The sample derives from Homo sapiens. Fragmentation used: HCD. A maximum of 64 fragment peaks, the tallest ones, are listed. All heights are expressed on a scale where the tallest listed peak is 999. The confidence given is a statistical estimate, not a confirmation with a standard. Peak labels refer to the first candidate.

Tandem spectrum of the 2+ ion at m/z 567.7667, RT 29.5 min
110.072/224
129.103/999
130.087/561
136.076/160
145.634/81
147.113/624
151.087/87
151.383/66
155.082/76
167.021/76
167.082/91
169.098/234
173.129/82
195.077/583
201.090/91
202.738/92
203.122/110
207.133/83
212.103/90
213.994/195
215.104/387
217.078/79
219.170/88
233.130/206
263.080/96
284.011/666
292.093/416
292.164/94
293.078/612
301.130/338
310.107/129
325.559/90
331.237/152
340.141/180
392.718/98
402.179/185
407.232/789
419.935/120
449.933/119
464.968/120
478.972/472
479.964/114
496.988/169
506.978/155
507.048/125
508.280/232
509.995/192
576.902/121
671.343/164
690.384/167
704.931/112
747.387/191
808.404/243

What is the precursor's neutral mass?
The calculation (m/z − 1.00728) × 2 returns 1133.519 Da.

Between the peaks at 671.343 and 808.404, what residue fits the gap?
The gap equals 137.061 and corresponds to histidine (H), which has a residue mass of 137.059.

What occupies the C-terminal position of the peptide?
That is lysine (K).

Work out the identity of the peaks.
147.113 y1+ +K; 407.232 y3+ +PY; 508.280 y4+ +T; 671.343 y5+ +Y; 808.404 y6+ +H; 212.103 b2+ +NP; 129.103 y1-H2O+; 130.087 y1-NH3+; 195.077 b2-NH3+; 310.107 b3-NH3+; 402.179 HYT internal; 110.072 imm(H); 136.076 imm(Y)

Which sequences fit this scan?
NPDHYTPYK
Match confidence: very strong

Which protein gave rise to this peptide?
Protein O-linked-mannose beta-1,4-N-acetylglucosaminyltransferase 2 (POMGNT2, Q8NAT1), residues 370 to 378.